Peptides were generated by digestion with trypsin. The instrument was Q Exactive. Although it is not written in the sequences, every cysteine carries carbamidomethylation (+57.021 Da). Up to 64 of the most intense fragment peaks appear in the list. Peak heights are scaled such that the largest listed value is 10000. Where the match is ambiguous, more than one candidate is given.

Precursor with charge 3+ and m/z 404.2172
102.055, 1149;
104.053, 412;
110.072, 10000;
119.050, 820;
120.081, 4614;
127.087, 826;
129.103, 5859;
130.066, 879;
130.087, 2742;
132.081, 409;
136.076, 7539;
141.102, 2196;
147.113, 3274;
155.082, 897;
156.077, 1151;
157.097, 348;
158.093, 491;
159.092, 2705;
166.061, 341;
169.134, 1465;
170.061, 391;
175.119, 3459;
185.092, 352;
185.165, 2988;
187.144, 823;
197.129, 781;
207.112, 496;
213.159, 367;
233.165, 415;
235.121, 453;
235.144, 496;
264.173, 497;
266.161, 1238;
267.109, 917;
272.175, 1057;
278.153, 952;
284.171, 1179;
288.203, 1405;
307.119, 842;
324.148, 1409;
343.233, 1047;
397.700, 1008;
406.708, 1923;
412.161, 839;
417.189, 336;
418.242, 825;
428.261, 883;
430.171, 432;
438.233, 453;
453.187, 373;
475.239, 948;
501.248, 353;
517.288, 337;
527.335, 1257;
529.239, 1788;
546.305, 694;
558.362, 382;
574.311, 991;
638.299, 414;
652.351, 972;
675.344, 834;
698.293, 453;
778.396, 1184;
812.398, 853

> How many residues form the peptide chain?
Residues: 9.

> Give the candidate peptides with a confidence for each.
{"VLWHEYVHK": "firm"}

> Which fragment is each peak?
102.06  E immonium
110.07  H immonium
129.10  y(1)-H2O
130.09  y(1)-NH3
136.08  Y immonium
147.11  y(1)
159.09  W immonium
185.17  a(2)
213.16  b(2)
266.16  y(2)-H2O
267.11  internal HE
284.17  y(2)
397.70  y(6)-H2O++
406.71  y(6)++
412.16  internal HEY-H2O
430.17  internal HEY
453.19  internal WHE
529.24  internal HEYV
546.31  y(4)
675.34  y(5)
812.40  y(6)

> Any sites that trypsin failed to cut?
No missed sites.

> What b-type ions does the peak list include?
b2.

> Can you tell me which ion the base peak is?
m/z 110.072 = H immonium; the immonium ion of histidine.